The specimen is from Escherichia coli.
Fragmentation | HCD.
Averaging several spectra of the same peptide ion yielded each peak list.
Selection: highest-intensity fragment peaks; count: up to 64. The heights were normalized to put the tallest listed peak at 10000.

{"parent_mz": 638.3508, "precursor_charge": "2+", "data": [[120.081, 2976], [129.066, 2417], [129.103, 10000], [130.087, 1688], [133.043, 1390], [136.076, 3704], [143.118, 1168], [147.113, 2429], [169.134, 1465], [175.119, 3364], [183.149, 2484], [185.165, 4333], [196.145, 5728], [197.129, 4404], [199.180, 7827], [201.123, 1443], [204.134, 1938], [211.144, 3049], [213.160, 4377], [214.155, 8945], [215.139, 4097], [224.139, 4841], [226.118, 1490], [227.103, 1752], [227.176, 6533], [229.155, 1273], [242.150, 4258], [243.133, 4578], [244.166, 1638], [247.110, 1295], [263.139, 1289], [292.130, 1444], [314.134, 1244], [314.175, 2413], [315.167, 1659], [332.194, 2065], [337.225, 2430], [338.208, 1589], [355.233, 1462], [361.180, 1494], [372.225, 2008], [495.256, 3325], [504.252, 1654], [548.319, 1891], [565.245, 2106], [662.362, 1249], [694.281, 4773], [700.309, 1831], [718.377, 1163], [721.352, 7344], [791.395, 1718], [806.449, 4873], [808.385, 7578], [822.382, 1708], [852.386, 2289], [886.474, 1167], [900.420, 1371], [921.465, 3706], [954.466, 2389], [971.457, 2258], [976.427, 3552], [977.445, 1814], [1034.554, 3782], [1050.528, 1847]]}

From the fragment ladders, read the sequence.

Since the precursor at m/z 638.3508 has charge 2+, its neutral mass is 1274.687 Da.

Series: y; read from: C-terminus; start: water plus a proton (19.018):
y1 147.113: +128.095 = K
y2 204.134: +57.021 = G
y3 332.194: +128.060 = Q
y4 495.256: +163.062 = Y
y6 721.352: +226.096 = possibly E + P (order not shown)
y7 808.385: +87.033 = S
y8 921.465: +113.080 = L/I
y9 1034.554: +113.089 = L/I
From the end of the y ladder to the whole peptide (MH+): 241.14 = possibly L/I + Q (order not shown)

Start at 1.007 (a proton) and follow the b series from the N-terminus:
b2 242.150: +241.143 = possibly L/I + Q (order not shown)
b3 355.233: +113.083 = L/I

From these steps alone: [241.143]LLS[226.096]YQGK. Mass does not tell L from I, so L stands for either.

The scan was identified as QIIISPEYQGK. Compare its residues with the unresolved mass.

241.143 Da is QI, whose residues add up to 241.143.
226.096 Da is PE, whose residues add up to 226.095.
Calculated mass 1274.687 Da; observed 1274.687 Da.

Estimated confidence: confident
Labelled peaks:
- 147.113: y1
- 204.134: y2
- 332.194: y3
- 495.256: y4
- 721.352: y6
- 361.180: y6(2+)
- 808.385: y7
- 921.465: y8
- 1034.554: y9
- 242.150: b2
- 355.233: b3
- 129.103: y1-H2O
- 130.087: y1-NH3
- 315.167: y3-NH3
- 224.139: b2-H2O
- 337.225: b3-H2O
- 338.208: b3-NH3
- 214.155: a2
- 314.134: SPE internal
- 136.076: imm. Y